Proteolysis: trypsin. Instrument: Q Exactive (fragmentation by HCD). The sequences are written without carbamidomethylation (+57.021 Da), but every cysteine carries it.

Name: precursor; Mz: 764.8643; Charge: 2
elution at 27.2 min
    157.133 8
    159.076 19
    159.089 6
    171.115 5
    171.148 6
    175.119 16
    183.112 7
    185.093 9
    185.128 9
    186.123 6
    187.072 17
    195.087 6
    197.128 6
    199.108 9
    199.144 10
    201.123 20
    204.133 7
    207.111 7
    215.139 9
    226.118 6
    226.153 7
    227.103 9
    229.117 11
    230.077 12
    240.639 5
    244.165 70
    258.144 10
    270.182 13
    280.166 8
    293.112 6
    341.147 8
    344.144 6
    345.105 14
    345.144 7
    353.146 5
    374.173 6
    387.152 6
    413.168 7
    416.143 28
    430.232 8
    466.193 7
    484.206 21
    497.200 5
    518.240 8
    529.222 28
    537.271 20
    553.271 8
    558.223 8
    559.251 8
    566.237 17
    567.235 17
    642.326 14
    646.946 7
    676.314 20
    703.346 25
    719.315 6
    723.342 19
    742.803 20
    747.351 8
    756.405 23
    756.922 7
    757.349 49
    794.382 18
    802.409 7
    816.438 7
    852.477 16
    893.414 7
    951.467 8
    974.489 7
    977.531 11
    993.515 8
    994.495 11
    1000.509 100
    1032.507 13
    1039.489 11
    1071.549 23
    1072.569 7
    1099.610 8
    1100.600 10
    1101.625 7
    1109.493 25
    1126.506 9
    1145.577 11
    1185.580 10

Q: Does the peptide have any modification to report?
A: None to report.

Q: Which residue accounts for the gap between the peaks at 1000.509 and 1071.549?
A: Taking the difference yields 71.040, in agreement with alanine (A), residue mass 71.037.

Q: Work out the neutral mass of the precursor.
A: Mass (neutral) 1527.714 Da, computed as (m/z − 1.00728) × 2.

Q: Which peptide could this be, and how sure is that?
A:
- LDDNAPTVSWADPK | secure, 99%

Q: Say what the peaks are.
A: 244.165: y2 | 430.232: y4 | 703.346: y6 | 802.409: y7 | 1000.509: y9 | 1071.549: y10 | 1185.580: y11 | 229.117: b2 | 344.144: b3 | 529.222: b5 | 226.153: y2-H2O | 201.123: a2 | 345.105: internal-DDN | 416.143: internal-DDNA | 642.326: internal-PTVSWA | 159.089: immonium W

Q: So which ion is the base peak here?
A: m/z 1000.509, ion y9, the last 9 residues (PTVSWADPK), charge 1+.

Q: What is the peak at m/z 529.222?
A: Ion: b5. m/z: 529.222. Corresponds to the first 5 residues (LDDNA), charge 1+.

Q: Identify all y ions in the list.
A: y2, y4, y6, y7, y9, y10 and y11.

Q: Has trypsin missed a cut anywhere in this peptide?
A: The peptide contains none.